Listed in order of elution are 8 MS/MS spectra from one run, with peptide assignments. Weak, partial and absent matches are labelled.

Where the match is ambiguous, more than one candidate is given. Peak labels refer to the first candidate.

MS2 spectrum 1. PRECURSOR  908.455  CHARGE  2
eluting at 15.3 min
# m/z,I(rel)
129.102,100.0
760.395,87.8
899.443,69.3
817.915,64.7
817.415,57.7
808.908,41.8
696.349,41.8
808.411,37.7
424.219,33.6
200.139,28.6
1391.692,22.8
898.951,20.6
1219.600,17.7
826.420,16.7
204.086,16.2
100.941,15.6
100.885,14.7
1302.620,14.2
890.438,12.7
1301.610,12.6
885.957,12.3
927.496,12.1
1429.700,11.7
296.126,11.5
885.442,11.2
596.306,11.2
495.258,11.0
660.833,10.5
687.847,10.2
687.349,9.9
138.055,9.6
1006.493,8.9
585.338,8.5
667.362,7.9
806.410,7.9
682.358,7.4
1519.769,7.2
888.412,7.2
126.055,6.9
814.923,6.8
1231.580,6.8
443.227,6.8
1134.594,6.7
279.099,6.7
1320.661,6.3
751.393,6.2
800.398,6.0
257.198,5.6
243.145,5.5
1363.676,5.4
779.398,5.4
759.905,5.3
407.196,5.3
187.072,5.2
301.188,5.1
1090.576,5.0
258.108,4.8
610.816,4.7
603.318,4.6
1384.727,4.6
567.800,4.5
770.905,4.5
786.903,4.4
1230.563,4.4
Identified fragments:
mz,ion
296.126,y2
424.219,y3
495.258,y4
596.306,y5
888.412,y7
1230.563,y10
1301.610,y11
1429.700,y12
779.398,y13 2+
814.923,y14 2+
187.072,b2
258.108,b3
585.338,b6
927.496,b9
1090.576,b10
1219.600,b11
1320.661,b12
660.833,b12 2+
1391.692,b13
696.349,b13 2+
1519.769,b14
760.395,b14 2+
817.415,b15 2+
279.099,y2-NH3
407.196,y3-NH3
770.905,y13-NH3 2+
806.410,y14-NH3 2+
1302.620,b12-H2O
687.349,b13-H2O 2+
687.847,b13-NH3 2+
751.393,b14-H2O 2+
808.411,b15-H2O 2+
808.908,b15-NH3 2+
898.951,p-H2O 2+
899.443,p-NH3 2+
200.139,int. AK
243.145,int. KN
257.198,int. KK
301.188,int. TAK
817.915,b15 2+ 13C
First choice: GEAKKAARDYETAKNY with an M+1 precursor
Match confidence: 0.99

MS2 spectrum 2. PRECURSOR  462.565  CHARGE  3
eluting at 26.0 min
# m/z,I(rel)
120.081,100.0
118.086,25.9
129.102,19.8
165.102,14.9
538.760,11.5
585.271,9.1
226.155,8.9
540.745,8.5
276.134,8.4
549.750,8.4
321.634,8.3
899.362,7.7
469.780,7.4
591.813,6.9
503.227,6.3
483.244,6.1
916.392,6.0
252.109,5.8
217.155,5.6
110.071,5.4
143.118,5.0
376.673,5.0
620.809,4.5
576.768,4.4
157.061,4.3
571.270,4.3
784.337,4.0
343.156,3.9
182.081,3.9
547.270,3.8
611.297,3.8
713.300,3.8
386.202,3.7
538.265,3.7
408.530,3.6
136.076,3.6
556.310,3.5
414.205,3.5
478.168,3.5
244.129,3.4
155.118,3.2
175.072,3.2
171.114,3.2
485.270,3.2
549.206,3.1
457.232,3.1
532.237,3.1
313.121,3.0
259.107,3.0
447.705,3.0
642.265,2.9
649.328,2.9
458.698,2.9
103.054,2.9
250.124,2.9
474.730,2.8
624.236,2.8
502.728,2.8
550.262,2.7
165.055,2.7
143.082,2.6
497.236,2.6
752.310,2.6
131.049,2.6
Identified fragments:
mz,ion
118.086,y1
217.155,y2
276.134,b2
642.265,b5
321.634,b5 2+
713.300,b6
784.337,b7
899.362,b8
549.750,b10 2+
585.271,b11 2+
547.270,y11-NH3 2+
611.297,y12-NH3 2+
259.107,b2-NH3
313.121,b5-NH3 2+
540.745,b10-H2O 2+
143.082,int. AA
143.118,int. AV-CO
171.114,int. AV
244.129,int. DK
252.109,int. NH
386.202,int. AADK
110.071,immonium H
120.081,immonium F
First choice: FQNHDAADKAAVV
Match confidence: 0.99

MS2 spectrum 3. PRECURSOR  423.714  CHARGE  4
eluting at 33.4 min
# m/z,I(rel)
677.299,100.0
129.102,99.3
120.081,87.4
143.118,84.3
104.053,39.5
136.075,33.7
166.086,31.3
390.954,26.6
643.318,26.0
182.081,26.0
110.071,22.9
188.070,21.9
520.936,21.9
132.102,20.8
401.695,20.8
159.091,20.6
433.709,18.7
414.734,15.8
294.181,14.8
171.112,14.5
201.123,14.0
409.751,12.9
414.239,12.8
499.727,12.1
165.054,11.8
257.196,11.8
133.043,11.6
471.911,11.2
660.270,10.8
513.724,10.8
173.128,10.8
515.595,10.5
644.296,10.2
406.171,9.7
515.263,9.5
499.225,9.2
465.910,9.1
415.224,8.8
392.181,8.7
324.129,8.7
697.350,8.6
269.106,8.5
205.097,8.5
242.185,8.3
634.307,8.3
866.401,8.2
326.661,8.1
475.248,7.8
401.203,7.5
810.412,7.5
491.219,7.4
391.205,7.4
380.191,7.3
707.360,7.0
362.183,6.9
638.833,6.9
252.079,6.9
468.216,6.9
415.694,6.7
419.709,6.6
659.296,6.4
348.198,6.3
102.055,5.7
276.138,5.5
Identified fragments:
mz,ion
166.086,y1
294.181,y2
348.198,y5 2+
810.412,y6
475.248,y11 3+
520.936,y12 3+
390.954,y12 4+
269.106,b2
392.181,b6 2+
499.225,b8 2+
102.055,immonium E
104.053,immonium M
110.071,immonium H
120.081,immonium F
133.043,immonium C(cam)
391.205,y12 4+ 13C
First choice: MHRQETVDC[Carbamidomethyl]LKKF
Match confidence: 0.95

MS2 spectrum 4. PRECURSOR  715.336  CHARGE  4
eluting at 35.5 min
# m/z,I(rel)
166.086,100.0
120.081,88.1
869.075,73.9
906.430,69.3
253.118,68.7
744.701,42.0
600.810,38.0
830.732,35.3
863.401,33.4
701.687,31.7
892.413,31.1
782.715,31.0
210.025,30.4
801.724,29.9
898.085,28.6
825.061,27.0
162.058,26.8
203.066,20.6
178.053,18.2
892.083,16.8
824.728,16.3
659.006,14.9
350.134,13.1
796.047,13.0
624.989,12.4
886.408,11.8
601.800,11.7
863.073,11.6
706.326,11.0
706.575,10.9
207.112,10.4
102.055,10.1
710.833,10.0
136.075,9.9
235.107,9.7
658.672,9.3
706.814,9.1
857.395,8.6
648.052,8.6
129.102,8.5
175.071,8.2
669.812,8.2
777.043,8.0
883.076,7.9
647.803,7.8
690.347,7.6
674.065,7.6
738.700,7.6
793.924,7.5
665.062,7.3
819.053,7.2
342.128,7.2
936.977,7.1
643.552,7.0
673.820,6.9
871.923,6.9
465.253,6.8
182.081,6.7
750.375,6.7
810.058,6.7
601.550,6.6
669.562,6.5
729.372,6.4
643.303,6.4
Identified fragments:
mz,ion
166.086,y1
253.118,y2
465.253,b8 2+
600.810,b11 2+
729.372,b13 2+
936.977,b17 2+
624.989,b17 3+
658.672,b18 3+
701.687,b19 3+
744.701,b20 3+
782.715,b21 3+
801.724,b22 3+
830.732,b23 3+
869.075,b24 3+
898.085,b25 3+
235.107,y2-H2O
350.134,y3-H2O
710.833,p-NH3 4+
175.071,int. SD-CO
203.066,int. SD
102.055,immonium E
120.081,immonium F
136.075,immonium Y
659.006,b18 3+ 13C
First choice: RAGVYPERVGDKEKASETEENGSDSF with an M+1 precursor
Match confidence: 0.80
Alternative assignments: RAGVYPERVGDKEKASETEEN[Deamidated]GSDSF, probability 0.05
Either deamidation, or the instrument picked a heavier isotope.

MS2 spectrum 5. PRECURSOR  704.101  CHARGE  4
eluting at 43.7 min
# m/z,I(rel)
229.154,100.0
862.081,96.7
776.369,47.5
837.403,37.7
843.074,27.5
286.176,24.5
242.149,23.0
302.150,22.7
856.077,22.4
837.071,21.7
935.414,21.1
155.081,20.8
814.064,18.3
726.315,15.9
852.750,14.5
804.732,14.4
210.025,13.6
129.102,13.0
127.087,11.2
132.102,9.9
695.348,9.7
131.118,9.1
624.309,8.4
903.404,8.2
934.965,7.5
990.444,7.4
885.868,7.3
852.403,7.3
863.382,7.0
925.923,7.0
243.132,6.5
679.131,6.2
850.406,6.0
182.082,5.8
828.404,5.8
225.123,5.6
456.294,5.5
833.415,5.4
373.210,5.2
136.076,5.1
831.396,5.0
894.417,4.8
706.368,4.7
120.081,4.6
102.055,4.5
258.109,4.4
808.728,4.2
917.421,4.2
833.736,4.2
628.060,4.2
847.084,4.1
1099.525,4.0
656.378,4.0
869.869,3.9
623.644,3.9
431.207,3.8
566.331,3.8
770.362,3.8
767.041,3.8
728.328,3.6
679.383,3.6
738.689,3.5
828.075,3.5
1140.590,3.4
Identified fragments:
mz,ion
132.102,y1
229.154,y2
286.176,y3
373.210,y4
894.417,y16 2+
242.149,b2
1140.590,b9
706.368,b11 2+
934.965,b15 2+
623.644,b15 3+
776.369,b19 3+
814.064,b20 3+
843.074,b21 3+
862.081,b22 3+
225.123,b2-NH3
833.415,b13-NH3 2+
127.087,int. GP-CO
155.081,int. GP
258.109,int. QE
102.055,immonium E
First choice: LQRLQEEKDRDRDADQESNISGPL with an M+1 precursor
Match confidence: 0.90

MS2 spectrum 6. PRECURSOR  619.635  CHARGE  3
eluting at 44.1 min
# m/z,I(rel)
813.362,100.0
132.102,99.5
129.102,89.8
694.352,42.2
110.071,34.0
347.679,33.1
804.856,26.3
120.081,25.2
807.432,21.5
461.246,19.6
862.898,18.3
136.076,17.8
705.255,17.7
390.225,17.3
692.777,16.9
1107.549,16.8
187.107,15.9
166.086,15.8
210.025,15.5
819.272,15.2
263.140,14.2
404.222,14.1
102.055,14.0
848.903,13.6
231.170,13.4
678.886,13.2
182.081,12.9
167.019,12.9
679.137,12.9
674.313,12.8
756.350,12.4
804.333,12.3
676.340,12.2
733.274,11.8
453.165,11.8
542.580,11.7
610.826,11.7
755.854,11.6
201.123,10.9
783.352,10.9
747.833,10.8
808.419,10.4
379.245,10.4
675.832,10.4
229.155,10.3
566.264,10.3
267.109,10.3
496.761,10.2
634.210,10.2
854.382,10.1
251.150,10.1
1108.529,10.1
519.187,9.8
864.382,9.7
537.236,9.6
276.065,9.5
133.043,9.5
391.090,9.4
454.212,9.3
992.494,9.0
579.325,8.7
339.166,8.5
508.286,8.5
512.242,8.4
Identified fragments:
mz,ion
132.102,y1
231.170,y2
864.382,y7
379.245,b3
508.286,b4
579.325,b5
694.352,b6
347.679,b6 2+
807.432,b7
404.222,b7 2+
461.246,b8 2+
496.761,b9 2+
1107.549,b10
675.832,b12 2+
755.854,b13 2+
813.362,b14 2+
862.898,b15 2+
676.340,b6-H2O
339.166,b6-NH3 2+
804.856,b14-NH3 2+
854.382,b15-NH3 2+
251.150,int. IH
267.109,int. HE
276.065,int. DC[Carbamidomethyl]
391.090,int. DC[Carbamidomethyl]D
519.187,int. DKDC[Carbamidomethyl]
102.055,immonium E
110.071,immonium H
133.043,immonium C(cam)
756.350,b13 2+ 13C
First choice: KIHEADINADKDC[Carbamidomethyl]DVL with an M+1 precursor
Match confidence: 0.99

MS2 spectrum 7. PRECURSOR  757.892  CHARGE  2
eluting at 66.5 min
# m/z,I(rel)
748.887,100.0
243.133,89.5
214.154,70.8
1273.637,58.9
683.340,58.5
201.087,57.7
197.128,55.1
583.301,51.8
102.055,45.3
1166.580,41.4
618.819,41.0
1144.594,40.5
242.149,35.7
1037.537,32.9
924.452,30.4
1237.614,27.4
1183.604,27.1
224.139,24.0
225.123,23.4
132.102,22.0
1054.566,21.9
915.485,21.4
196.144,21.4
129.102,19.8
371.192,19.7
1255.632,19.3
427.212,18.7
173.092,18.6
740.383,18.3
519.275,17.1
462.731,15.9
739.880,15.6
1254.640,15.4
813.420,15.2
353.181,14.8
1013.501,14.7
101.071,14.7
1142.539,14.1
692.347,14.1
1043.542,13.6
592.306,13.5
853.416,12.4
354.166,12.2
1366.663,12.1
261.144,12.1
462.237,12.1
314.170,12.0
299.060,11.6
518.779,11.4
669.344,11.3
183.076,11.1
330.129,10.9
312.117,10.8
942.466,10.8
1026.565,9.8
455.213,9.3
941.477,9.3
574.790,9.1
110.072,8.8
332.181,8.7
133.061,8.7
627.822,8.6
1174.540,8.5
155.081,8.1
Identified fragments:
mz,ion
132.102,y1
261.144,y2
332.181,y3
915.485,y8
1043.542,y9
1144.594,y10
1273.637,y11
242.149,b2
371.192,b3
941.477,b8
1054.566,b9
1183.604,b10
592.306,b10 2+
1254.640,b11
627.822,b11 2+
692.347,b12 2+
243.133,y2-H2O
314.170,y3-H2O
1255.632,y11-H2O
224.139,b2-H2O
225.123,b2-NH3
353.181,b3-H2O
354.166,b3-NH3
455.213,b4-NH3
853.416,b7-NH3
427.212,b7-NH3 2+
924.452,b8-NH3
462.237,b8-H2O 2+
462.731,b8-NH3 2+
1037.537,b9-NH3
518.779,b9-H2O 2+
519.275,b9-NH3 2+
1166.580,b10-NH3
583.301,b10-H2O 2+
1237.614,b11-NH3
618.819,b11-H2O 2+
1366.663,b12-NH3
683.340,b12-H2O 2+
101.071,a1
214.154,a2
1026.565,a9
748.887,p-H2O 2+
173.092,int. EA-CO
183.076,int. EA-H2O
201.087,int. EA
312.117,int. EAE-H2O
330.129,int. EAE
102.055,immonium E
First choice: QLETQNRALEAEL
Match confidence: 0.99

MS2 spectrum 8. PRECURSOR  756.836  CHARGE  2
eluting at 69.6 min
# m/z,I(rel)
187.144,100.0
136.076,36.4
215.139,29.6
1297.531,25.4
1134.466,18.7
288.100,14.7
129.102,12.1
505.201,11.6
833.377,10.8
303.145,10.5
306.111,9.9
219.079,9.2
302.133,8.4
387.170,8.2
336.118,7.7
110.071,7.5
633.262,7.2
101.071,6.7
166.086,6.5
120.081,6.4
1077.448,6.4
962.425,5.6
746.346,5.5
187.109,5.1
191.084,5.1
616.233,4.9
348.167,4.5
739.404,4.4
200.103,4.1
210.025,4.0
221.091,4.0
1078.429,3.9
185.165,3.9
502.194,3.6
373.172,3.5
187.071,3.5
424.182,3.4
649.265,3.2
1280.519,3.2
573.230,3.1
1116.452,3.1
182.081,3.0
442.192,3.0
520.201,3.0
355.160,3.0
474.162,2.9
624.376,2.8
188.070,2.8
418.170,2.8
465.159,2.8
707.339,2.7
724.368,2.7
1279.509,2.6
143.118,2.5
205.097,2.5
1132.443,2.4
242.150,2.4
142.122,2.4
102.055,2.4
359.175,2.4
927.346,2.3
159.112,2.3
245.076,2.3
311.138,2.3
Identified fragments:
mz,ion
166.086,y1
303.145,y2
418.170,y3
505.201,y4
633.262,y5
746.346,y6
833.377,y7
962.425,y8
1077.448,y9
1134.466,y10
1297.531,y11
649.265,y11 2+
215.139,b2
616.233,y5-NH3
1116.452,y10-H2O
1279.509,y11-H2O
187.144,a2
221.091,int. YG
242.150,int. LQ
245.076,int. DE
336.118,int. YGD
465.159,int. YGDE
101.071,immonium Q
102.055,immonium E
110.071,immonium H
120.081,immonium F
136.076,immonium Y
1280.519,y11-H2O 13C
First choice: TIYGDESLQSDHF with an M+1 precursor
Match confidence: 0.99

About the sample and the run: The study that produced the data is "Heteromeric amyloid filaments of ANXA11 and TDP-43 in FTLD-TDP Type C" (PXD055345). The sample derives from Homo sapiens. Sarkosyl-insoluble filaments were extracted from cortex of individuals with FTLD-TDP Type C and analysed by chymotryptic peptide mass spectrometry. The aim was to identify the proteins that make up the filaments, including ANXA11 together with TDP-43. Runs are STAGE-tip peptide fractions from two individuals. Experimental condition: material: prefrontal cortex, sarkosyl-insoluble filament extract; clinical group: FTLD-TDP type C; extract: sarkosyl-insoluble, chymotrypsin digest; fraction: 1. Protease for the digest: chymotrypsin. Mass spectrometer Q Exactive Plus, fragmentation HCD.